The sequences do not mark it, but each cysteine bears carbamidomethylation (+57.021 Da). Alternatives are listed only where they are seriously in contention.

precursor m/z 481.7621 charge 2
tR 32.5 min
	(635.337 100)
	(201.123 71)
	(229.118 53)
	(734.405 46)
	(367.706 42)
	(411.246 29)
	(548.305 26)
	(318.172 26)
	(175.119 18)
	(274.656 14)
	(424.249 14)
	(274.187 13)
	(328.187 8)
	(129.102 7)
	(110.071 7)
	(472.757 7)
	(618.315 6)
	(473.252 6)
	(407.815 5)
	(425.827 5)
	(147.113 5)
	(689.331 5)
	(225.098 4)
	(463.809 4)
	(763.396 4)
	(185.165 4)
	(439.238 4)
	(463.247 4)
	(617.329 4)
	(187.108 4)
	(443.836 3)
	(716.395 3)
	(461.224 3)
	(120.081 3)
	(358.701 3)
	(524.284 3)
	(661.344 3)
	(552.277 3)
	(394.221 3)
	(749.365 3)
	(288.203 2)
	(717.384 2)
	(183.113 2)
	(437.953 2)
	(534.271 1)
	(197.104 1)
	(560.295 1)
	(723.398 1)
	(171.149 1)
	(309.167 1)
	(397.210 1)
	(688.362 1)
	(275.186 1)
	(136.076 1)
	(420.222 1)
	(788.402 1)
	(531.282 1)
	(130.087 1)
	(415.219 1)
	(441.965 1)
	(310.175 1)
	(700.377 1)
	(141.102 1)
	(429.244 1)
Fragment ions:
175.119,y1+
274.187,y2+
411.246,y3+
548.305,y4+
274.656,y4++
635.337,y5+
318.172,y5++
734.405,y6+
367.706,y6++
424.249,y7++
229.118,b2+
328.187,b3+
415.219,b4+
552.277,b5+
689.331,b6+
788.402,b7+
394.221,y3-NH3+
531.282,y4-NH3+
617.329,y5-H2O+
618.315,y5-NH3+
309.167,y5-H2O++
716.395,y6-H2O+
717.384,y6-NH3+
358.701,y6-H2O++
310.175,b3-H2O+
397.210,b4-H2O+
534.271,b5-H2O+
201.123,a2+
524.284,a5+
661.344,a6+
472.757,precursor-H2O++
473.252,precursor-NH3++
187.108,int VS
197.104,int SH-CO
225.098,int SH
461.224,int VSHH
110.071,immonium H
Peptide: DLVSHHVR
Confidence: 99%
Elemental formula: C41H67N15O12
Theoretical neutral mass: 961.5094 Da
Matched intensity: 88%
Backbone bonds with an ion: 7 of 7
Protein match: Nucleobindin-2 (NUCB2, P80303)
Protein positions: 93-100
Taxon: Homo sapiens
Measured neutral mass: 961.510 Da

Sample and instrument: The sample is from Homo sapiens. Ions fragmented via HCD.